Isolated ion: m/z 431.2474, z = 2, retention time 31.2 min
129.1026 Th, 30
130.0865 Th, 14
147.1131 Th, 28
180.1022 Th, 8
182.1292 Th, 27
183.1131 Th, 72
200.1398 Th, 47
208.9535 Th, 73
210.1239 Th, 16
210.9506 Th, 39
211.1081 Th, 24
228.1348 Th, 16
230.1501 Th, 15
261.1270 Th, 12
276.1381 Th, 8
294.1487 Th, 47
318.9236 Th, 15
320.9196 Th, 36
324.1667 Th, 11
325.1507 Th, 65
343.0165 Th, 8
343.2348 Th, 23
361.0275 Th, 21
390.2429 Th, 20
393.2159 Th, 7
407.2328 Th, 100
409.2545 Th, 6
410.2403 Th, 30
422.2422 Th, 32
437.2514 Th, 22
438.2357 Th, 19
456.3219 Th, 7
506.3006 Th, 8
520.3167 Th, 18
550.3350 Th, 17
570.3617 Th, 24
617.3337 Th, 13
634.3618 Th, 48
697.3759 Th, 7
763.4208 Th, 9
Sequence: QVNILM[Oxidation]K (99%)
PTMs: oxidation on M6
Chemical formula: C37H68N10O11S
Calculated mass: 860.4790 Da
Stretches of unproven order: Q1-V2
Fragment annotation: {"y1": 147.1131, "y2": 294.1487, "y3": 407.2328, "y4": 520.3167, "y5": 634.3618, "b2": 228.1348, "y1-H2O": 129.1026, "y1-NH3": 130.0865, "y2-CH4SO": 230.1501, "y2-H2O": 276.1381, "y3-CH4SO": 343.2348, "y4-CH4SO": 456.3219, "y5-CH4SO": 570.3617, "y5-NH3": 617.3337, "b2-H2O": 210.1239, "b2-NH3": 211.1081, "b3-H2O": 324.1667, "b3-NH3": 325.1507, "b4-H2O": 437.2514, "b4-NH3": 438.2357, "b5-H2O": 550.3350, "b6-H2O": 697.3759, "a2": 200.1398, "p-H2O++": 422.2422, "internal LM[Oxidation]": 261.1270}

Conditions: Taxonomy: Homo sapiens. Protein digestion was performed with trypsin. Fragmentation type: HCD.